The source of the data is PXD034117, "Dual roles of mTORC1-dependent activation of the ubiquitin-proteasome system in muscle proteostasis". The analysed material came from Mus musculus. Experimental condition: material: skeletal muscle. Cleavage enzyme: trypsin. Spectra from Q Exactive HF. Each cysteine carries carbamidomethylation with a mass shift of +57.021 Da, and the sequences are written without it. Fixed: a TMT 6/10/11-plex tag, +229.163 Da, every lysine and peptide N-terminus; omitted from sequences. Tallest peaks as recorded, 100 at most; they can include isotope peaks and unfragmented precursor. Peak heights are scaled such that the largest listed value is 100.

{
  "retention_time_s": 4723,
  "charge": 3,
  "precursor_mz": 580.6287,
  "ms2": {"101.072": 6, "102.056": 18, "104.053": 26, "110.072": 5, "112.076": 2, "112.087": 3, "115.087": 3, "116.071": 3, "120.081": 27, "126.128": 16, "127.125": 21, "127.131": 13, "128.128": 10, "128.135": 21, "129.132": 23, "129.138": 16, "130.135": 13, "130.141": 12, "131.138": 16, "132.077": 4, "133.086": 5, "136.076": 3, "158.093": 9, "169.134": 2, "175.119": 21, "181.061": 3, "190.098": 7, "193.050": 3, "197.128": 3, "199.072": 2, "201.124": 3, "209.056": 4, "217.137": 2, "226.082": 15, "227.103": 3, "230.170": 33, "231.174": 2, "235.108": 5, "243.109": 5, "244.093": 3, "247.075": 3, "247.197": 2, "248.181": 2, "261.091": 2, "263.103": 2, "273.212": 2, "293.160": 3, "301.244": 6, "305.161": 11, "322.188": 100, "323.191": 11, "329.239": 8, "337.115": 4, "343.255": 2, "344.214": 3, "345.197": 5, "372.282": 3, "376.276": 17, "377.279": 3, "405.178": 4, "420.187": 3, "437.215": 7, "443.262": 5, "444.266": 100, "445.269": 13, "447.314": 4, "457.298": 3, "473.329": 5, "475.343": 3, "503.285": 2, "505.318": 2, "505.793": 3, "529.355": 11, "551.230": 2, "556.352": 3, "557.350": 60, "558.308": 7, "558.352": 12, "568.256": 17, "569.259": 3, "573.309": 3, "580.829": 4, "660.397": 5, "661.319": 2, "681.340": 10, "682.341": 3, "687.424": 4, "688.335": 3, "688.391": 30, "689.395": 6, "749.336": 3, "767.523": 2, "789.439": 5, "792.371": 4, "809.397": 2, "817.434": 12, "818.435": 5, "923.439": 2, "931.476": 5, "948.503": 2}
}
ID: VDIMENQIMDFR - confident, 99%
Mods: only the fixed ones | Formula: C72[13C]4H123N18[15N]O23S2 | Monoisotopic mass: 1738.8585 Da | Precursor mass error: +3.3 ppm | Backbone bonds with an ion: 11 of 11 | Organism: Mus musculus | Neutral mass: 1738.864 Da | Order not shown by the fragments: none
Annotated peaks: imm(Q) at 101.07; imm(E) at 102.06; imm(M) at 104.05; imm(R-NH3) at 112.09; imm(F) at 120.08; reporter at 126.13; reporter at 127.13; reporter at 127.13; reporter at 128.13; reporter at 128.14; reporter at 129.13; reporter at 129.14; reporter at 130.14; reporter at 130.14; reporter at 131.14; y1-NH3 at 158.09; y1 at 175.12; int EN-H2O at 226.08; whole tag at 230.17; whole tag isotope at 231.17; int DF-CO at 235.11; int NQ at 243.11; int EN at 244.09; int MD at 247.08; int ME at 261.09; int DF at 263.10; a1 at 301.24; y2-NH3 at 305.16; y2 at 322.19; y2 isotope at 323.19; b1 at 329.24; y3-NH3 at 420.19; y3 at 437.22; b2 at 444.27; b2 isotope at 445.27; a3 at 529.36; y4-NH3 at 551.23; b3 at 557.35; b3 isotope at 558.35; y4 at 568.26; y4 isotope at 569.26; a4 at 660.40; y5 at 681.34; y5 isotope at 682.34; b4 at 688.39; b4 isotope at 689.40; a5 at 789.44; y6-NH3 at 792.37; y6 at 809.40; b5 at 817.43; b5 isotope at 818.44; y7 at 923.44; b6 at 931.48